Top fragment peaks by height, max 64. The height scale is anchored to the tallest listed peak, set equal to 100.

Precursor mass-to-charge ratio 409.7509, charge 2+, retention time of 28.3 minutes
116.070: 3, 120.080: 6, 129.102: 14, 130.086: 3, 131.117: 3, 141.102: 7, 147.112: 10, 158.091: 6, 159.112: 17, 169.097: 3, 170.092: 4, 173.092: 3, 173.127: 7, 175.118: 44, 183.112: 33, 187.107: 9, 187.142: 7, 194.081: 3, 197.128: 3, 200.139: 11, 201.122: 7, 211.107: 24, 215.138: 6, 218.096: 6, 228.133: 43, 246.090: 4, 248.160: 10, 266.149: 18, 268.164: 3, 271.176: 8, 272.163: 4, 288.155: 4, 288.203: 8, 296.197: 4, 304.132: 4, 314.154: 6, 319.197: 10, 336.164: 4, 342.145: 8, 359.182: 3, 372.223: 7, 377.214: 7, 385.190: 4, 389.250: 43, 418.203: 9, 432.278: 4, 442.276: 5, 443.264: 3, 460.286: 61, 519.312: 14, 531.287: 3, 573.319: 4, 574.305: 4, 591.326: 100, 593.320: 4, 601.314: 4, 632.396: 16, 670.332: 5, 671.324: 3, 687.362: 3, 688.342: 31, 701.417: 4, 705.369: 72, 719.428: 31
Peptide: VSLSLATK
Posterior probability: 99%
Elemental formula: C36H67N9O12 | Precursor mass error: -4.5 ppm | Bonds covered: 7 of 7 | Residues the ladder does not order: none
Fragment ions: 147.112 -> y1 +K | 248.160 -> y2 +T | 319.197 -> y3 +A | 432.278 -> y4 +L | 519.312 -> y5 +S | 632.396 -> y6 +L | 719.428 -> y7 +S | 187.107 -> b2 +VS | 129.102 -> y1-H2O | 130.086 -> y1-NH3 | 701.417 -> y7-H2O | 169.097 -> b2-H2O | 159.112 -> a2

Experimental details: Cleavage enzyme: trypsin. MS2 spectra: HCD, acquired on Orbitrap Exploris 480.